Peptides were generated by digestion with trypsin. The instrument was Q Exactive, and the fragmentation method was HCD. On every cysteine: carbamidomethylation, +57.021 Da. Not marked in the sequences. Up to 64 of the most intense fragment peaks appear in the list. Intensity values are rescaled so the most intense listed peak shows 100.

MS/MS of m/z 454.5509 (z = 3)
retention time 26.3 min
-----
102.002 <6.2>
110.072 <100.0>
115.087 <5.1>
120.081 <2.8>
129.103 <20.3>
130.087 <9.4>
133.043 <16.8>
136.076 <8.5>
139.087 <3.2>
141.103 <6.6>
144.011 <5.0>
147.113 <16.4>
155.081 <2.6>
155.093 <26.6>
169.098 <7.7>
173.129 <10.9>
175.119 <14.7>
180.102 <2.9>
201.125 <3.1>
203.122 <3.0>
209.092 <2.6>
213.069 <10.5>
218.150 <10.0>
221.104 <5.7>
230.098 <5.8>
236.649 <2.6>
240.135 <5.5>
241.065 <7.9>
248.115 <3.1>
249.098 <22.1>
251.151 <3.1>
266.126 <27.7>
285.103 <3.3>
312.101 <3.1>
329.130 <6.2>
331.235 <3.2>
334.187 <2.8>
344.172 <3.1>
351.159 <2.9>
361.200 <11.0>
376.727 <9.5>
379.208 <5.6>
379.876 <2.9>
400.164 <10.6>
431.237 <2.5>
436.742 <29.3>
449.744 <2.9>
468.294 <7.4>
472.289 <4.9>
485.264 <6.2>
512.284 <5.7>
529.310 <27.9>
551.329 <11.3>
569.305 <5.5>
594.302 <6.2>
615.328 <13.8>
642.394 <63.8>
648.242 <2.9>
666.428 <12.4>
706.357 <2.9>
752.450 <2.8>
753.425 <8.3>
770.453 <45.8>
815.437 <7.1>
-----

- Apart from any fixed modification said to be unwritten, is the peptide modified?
  Reportable modification: yes; oxidation on M5 and oxidation on M8.

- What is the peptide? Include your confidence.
  CPAAM(ox)TVM(ox)HLAK
Estimated confidence: very high
Lower-ranked matches: -

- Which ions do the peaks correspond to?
  immonium H at 110.072 | y1-18 at 129.103 | a1 at 133.043 | y1 at 147.113 | y5 at 615.328 | y5-64 at 551.329 | b4 at 400.164 | y2 at 218.150 | y1-17 at 130.087 | y4 at 468.294 | y7 at 815.437 | b3 at 329.130 | a2 at 230.098 | internal PAA at 240.135 | y3 at 331.235 | y2-17 at 201.125 | b6 at 648.242
Likely also present: HQLGPSLR/2 at m/z 454.26, with y1 at 175.119 | b2 at 266.126 | b3 at 379.208 | y4 at 472.289 | y5 at 529.310 | y6 at 642.394 | y7 at 770.453